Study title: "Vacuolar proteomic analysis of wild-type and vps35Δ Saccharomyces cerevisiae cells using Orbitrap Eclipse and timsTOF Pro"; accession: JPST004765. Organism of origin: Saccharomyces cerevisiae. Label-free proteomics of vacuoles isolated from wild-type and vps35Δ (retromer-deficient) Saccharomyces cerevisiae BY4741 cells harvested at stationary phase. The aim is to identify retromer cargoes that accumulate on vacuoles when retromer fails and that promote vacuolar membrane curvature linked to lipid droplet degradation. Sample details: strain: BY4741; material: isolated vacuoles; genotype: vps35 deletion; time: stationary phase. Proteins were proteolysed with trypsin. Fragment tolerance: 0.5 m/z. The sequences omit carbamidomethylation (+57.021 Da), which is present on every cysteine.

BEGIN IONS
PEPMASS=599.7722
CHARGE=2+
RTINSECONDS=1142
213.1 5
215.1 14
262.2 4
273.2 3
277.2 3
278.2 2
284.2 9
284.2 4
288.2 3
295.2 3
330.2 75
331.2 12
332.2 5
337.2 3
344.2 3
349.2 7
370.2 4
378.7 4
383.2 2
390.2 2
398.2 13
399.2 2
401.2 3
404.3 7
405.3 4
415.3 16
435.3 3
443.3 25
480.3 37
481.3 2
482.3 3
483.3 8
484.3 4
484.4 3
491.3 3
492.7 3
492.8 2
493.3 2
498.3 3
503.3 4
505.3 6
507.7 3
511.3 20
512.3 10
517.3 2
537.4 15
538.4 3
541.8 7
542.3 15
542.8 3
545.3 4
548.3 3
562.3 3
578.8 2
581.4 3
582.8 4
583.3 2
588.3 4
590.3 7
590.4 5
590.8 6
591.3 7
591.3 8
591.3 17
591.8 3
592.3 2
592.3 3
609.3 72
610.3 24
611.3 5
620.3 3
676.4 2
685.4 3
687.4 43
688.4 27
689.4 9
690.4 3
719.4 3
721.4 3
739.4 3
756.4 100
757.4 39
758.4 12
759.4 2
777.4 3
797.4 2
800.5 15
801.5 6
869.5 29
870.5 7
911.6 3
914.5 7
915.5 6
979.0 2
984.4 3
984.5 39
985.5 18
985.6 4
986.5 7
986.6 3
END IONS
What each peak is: y2 +SR = 262.2, y3 +S = 349.2, y4 +M = 480.3, y5 +E = 609.3, y6 +F = 756.4, y7 +L = 869.5, y8 +D = 984.5, y9(2+) +V = 542.3, b2 +DV = 215.1, b3 +D = 330.2, b4 +L = 443.3, b5 +F = 590.3, b6 +E = 719.4, y6-17 = 739.4, a4 = 415.3, y4 isotope = 481.3, y5 isotope = 610.3, y6 isotope = 757.4, y7 isotope = 870.5, y8 isotope = 985.5
Peptide candidates:
1. DVDLFEMSSR, secure
PTMs: none
Elemental formula: C50H79N13O19S
Theoretical neutral mass: 1197.5336 Da
Mass error: -3.1 ppm
Explained intensity: 54%
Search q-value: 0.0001
Protein: Serine/threonine-protein kinase TOR1 (TOR1, P35169)